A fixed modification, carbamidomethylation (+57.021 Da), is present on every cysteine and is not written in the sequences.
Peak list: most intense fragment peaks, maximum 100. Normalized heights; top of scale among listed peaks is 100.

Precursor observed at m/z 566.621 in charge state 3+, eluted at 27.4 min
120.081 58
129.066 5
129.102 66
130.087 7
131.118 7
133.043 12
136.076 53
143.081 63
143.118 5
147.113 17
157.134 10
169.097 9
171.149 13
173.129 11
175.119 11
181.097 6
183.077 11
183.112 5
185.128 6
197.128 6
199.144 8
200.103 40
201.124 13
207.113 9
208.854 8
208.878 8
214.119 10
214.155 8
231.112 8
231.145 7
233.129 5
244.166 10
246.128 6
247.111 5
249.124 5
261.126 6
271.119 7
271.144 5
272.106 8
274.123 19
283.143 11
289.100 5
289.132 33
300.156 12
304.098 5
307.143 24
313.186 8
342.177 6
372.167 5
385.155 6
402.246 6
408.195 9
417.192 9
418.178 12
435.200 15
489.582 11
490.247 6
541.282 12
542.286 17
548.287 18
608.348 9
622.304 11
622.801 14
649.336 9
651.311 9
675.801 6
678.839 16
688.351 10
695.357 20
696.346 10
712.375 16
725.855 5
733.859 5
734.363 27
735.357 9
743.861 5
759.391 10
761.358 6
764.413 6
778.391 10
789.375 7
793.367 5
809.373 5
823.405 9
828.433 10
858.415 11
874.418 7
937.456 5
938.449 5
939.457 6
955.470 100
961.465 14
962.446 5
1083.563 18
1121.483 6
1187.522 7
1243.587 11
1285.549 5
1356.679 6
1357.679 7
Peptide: AAAQICKPYFLQCK - 99%
Monoisotopic mass: 1696.8429 Da; Share of listed intensity explained: 63%; Backbone bonds with an ion: 12 of 13; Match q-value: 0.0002; Neutral mass: 1696.841 Da; Order not fixed by the main ion series: none
Marked peaks:
- 147.113: y1
- 307.143: y2
- 435.200: y3
- 548.287: y4
- 695.357: y5
- 858.415: y6
- 955.470: y7
- 1083.563: y8
- 542.286: y8^2
- 1243.587: y9
- 622.304: y9^2
- 1356.679: y10
- 678.839: y10^2
- 778.391: y12^2
- 143.081: b2
- 214.119: b3
- 342.177: b4
- 129.102: y1-H2O
- 130.087: y1-NH3
- 289.132: y2-H2O
- 417.192: y3-H2O
- 418.178: y3-NH3
- 938.449: y7-NH3
- 734.363: y11-NH3^2
- 823.405: b8-NH3
- 200.103: internal-AQ
- 233.129: internal-PY-CO
- 246.128: internal-IC-CO
- 261.126: internal-PY
- 274.123: internal-IC
- 313.186: internal-AQI
- 408.195: internal-PYF
- 649.336: internal-PYFLQ
- 120.081: imm. F
- 133.043: imm. C(cam)
- 136.076: imm. Y
- 622.801: y9^2 M+1
- 939.457: y7-NH3 M+1
- 1357.679: y10 M+1

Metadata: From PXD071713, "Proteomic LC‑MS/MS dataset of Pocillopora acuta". The biological material was derived from Pocillopora acuta. Sample details: material: whole larvae (pool of 10); time: planula larva. Proteins were digested with trypsin. Spectra were acquired by HCD fragmentation; the instrument was Q Exactive HF.